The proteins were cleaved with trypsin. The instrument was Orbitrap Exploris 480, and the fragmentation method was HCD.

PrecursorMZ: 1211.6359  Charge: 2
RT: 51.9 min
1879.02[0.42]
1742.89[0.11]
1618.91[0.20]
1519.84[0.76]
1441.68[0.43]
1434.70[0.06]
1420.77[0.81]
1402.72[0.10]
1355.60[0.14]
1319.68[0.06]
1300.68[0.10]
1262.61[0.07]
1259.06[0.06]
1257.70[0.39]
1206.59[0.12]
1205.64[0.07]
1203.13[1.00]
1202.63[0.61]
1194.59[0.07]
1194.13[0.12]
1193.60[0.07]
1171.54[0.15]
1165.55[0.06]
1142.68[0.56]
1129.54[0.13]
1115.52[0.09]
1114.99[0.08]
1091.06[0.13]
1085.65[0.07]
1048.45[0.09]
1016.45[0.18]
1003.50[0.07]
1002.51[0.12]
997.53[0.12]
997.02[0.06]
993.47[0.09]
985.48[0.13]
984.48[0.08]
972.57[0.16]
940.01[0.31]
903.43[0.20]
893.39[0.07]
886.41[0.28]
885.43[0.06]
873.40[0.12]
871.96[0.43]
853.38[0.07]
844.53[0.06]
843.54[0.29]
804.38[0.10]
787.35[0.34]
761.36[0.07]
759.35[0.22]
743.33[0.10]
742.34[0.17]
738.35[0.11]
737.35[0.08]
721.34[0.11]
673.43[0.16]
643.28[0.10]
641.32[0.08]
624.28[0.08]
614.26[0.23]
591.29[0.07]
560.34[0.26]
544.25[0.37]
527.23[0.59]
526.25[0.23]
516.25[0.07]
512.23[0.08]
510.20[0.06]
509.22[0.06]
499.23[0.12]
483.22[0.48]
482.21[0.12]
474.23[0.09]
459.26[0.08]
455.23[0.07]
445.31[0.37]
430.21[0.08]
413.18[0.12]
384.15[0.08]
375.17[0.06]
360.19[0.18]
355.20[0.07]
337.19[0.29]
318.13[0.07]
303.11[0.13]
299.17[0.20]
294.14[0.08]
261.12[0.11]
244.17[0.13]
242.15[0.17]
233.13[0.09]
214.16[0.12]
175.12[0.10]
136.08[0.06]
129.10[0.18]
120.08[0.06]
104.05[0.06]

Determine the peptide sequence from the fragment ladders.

From precursor m/z 1211.6359 and charge 2+, the neutral mass comes to 2421.257 Da.

y series (read from the C-terminus; start 19.018, water plus a proton):
y? 445.31: +426.29 = a stretch that the mass alone does not identify
y? 560.34: +115.03 = D
y? 673.43: +113.09 = L/I
y? 843.54: +170.11 = tentatively A + V, or G + L/I, order unknown
y? 972.57: +129.03 = E
y? 1085.65: +113.08 = L/I
y? 1142.68: +57.03 = G
y? 1257.70: +115.02 = D
y? 1420.77: +163.07 = Y
y? 1519.84: +99.07 = V
y? 1618.91: +99.07 = V
y? 1879.02: +260.11 = tentatively L/I + M(+15.99), or P + Y, order unknown
Subtract the last y ion from the whole peptide (MH+): 543.24 = a stretch that the mass alone does not identify

The b series goes from the N-terminus, and its starting value is a proton (1.007):
b2 242.15: +241.14 = tentatively L/I + Q, order unknown
b3 299.17: +57.02 = G
b4 430.21: +131.04 = M
b5 544.25: +114.04 = N
b6 641.32: +97.07 = P
b7 804.38: +163.06 = Y
b8 903.43: +99.05 = V
b9 1002.51: +99.08 = V

From these steps alone: [241.14 Da]GMNPYVVYDGLE[170.11 Da]LD[426.29 Da]. Read L as L or I.

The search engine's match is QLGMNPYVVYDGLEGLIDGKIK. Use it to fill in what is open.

241.14 Da is QL, whose residues add up to 241.143.
170.11 Da is GL, whose residues add up to 170.106.
426.29 Da is GKIK, whose residues add up to 426.295.
The whole peptide comes to 2421.261 Da, against 2421.257 measured.

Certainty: 99%
Fragment assignments:
- y4, 445.31
- y5, 560.34
- y6, 673.43
- y8, 843.54
- y9, 972.57
- y10, 1085.65
- y11, 1142.68
- y12, 1257.70
- y13, 1420.77
- y14, 1519.84
- y15, 1618.91
- y17, 1879.02
- y17^2, 940.01
- y18^2, 997.02
- y20^2, 1091.06
- b2, 242.15
- b3, 299.17
- b4, 430.21
- b5, 544.25
- b6, 641.32
- b7, 804.38
- b8, 903.43
- b9, 1002.51
- b10, 1165.55
- y1-18, 129.10
- b4-17, 413.18
- b5-18, 526.25
- b5-17, 527.23
- b6-17, 624.28
- b7-17, 787.35
- b8-18, 885.43
- b8-17, 886.41
- b9-18, 984.48
- b9-17, 985.48
- a2, 214.16
- prec-18^2, 1202.63
- prec-17^2, 1203.13
- internal PY-28, 233.13
- internal PY, 261.12
- internal GMN, 303.11
- internal PYV, 360.19
- internal NPY, 375.17
- internal PYVV, 459.26
- internal NPYV, 474.23
- internal PYVVYD, 737.35
- M immonium, 104.05
- Y immonium, 136.08